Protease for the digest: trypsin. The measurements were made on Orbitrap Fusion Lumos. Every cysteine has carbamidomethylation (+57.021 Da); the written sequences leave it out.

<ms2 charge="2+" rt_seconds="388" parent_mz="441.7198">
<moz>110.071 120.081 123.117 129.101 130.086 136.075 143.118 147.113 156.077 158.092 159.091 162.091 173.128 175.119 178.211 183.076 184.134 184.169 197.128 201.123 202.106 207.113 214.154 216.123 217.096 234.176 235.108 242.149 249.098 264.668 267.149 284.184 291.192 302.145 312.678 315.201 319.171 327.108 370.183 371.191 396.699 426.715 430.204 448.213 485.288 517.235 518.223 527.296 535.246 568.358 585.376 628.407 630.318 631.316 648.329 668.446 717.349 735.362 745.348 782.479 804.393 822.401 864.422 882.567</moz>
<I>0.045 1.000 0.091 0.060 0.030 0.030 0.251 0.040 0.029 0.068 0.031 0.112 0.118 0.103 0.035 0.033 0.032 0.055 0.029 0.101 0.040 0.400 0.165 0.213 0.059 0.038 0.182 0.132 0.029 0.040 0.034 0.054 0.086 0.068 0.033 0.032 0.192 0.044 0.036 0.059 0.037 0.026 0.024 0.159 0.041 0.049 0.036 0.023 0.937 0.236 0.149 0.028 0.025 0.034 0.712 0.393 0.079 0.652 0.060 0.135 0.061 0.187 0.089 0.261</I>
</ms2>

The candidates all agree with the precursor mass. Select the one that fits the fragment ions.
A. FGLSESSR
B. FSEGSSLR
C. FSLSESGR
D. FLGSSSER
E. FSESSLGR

C, that is, FSLSESGR.

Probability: 99%
Fragment assignments: 175.119 = y1 | 319.171 = y3 | 448.213 = y4 | 535.246 = y5 | 648.329 = y6 | 735.362 = y7 | 235.108 = b2 | 158.092 = y1-NH3 | 302.145 = y3-NH3 | 430.204 = y4-H2O | 517.235 = y5-H2O | 518.223 = y5-NH3 | 630.318 = y6-H2O | 717.349 = y7-H2O | 217.096 = b2-H2O | 207.113 = a2 | 173.128 = SL-CO internal | 201.123 = SL internal | 120.081 = immonium F